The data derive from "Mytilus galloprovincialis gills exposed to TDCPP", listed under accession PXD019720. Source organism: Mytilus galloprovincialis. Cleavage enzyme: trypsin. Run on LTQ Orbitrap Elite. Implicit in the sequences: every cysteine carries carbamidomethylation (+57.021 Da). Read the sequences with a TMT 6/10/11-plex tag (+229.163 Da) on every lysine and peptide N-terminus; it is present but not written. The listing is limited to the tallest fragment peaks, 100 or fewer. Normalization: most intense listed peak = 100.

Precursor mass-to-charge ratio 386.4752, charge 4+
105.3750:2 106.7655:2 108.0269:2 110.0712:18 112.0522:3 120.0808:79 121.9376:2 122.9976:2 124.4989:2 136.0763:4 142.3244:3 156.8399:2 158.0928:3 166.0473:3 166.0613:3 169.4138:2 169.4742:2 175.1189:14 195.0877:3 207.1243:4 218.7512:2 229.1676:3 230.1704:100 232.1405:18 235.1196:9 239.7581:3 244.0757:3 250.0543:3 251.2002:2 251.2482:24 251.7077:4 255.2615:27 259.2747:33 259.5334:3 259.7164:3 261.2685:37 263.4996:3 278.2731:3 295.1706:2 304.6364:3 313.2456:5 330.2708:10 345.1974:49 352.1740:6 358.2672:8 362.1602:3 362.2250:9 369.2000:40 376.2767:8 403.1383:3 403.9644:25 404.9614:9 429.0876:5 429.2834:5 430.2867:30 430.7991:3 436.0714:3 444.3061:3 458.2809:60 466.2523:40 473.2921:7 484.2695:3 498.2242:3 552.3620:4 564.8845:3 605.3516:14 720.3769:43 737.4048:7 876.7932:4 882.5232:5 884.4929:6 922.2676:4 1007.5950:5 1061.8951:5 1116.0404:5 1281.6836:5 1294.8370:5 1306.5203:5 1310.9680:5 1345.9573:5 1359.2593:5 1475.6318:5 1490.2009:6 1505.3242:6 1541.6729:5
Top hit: DIFDKPHGR [confident]
Modifications: only the fixed ones | Precursor mass error: -0.2 ppm | Intensity explained: 57% | Backbone bonds with an ion: 8 of 8 | Protein match: Protein fantom (MGAL_10B072550, A0A8B6C3X4) | Residues: 695-703 | Taxon: Mytilus galloprovincialis | Neutral mass: 1541.872 Da
Peaks accounted for: 110.0712 [immonium H], 120.0808 [immonium F], 158.0928 [y1-NH3], 175.1189 [y1], 195.0877 [int. HG], 207.1243 [int. PH-CO], 230.1704 [whole tag], 232.1405 [y2], 235.1196 [int. PH], 345.1974 [b1], 352.1740 [y3-NH3], 369.2000 [y3], 430.2867 [a2], 458.2809 [b2], 466.2523 [y4], 473.2921 [int. DK], 605.3516 [b3], 720.3769 [b4]